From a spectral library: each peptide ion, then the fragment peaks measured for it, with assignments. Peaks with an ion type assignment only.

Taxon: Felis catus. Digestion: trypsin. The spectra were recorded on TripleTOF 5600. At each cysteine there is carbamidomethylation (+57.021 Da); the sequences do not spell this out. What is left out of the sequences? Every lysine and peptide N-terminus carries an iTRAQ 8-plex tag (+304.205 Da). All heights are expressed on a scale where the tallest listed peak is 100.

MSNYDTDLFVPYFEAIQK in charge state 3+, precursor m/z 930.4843
436.2487 31 b1
451.3140 42 y1
523.2753 9 b2
562.3439 14 y2-NH3
579.3705 23 y2
637.3297 15 b3
692.4527 18 y3
763.4895 17 y4
892.5229 11 y5
915.4293 14 b5
1039.6088 12 y6
1131.4817 100 b7
1202.6755 8 y7
1244.5970 42 b8
1299.7169 47 y8
1391.6599 43 b9
1490.7030 32 b10
Conf.: 0.99